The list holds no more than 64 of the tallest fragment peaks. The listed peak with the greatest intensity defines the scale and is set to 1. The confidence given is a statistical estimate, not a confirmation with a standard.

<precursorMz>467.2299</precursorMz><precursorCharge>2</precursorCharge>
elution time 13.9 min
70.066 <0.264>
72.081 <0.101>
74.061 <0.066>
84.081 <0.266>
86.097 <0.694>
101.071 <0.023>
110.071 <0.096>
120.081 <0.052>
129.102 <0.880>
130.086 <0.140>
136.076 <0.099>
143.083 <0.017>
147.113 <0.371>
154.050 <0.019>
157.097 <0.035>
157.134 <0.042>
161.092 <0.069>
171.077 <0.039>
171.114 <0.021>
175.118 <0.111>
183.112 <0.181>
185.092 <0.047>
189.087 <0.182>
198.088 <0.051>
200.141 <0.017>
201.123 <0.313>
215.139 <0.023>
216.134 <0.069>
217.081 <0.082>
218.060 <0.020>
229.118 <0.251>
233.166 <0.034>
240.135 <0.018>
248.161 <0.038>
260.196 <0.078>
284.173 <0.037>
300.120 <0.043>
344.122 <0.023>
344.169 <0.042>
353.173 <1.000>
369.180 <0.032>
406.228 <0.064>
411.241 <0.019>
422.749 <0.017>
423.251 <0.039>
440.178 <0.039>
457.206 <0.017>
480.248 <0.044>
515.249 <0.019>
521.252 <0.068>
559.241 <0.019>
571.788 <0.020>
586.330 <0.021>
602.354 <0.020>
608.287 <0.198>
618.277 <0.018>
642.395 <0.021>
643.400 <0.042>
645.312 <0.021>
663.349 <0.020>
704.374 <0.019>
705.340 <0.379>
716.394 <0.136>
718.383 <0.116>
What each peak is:
m/z 147.113: y(1) +K
m/z 248.161: y(2) +T
m/z 406.228: y(4) +SA
m/z 521.252: y(5) +D
m/z 608.287: y(6) +S
m/z 705.340: y(7) +P
m/z 353.173: y(7)++
m/z 229.118: b(2) +LD
m/z 129.102: y(1)-H2O
m/z 130.086: y(1)-NH3
m/z 344.169: y(7)-H2O++
m/z 201.123: a(2)
m/z 157.097: int(PS-CO)
m/z 185.092: int(PS)
m/z 300.120: int(DPS)
m/z 70.066: imm. P
m/z 74.061: imm. T
m/z 84.081: imm. K-NH3
m/z 86.097: imm. L/I
Proposed sequence: LDPSDSATK (99%)
Modifications: none
Monoisotopic mass: 932.4451 Da
Error: +0.2 ppm
Cleavages seen: 6 of 8
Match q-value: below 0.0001
Precursor neutral mass: 932.445 Da
Residues whose order the peaks leave open: L1-D2, S6-A7

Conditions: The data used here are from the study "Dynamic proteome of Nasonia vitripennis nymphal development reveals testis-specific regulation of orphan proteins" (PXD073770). Material from Nasonia vitripennis was analysed. Proteins were digested with trypsin. Acquisition instrument: Q Exactive HF.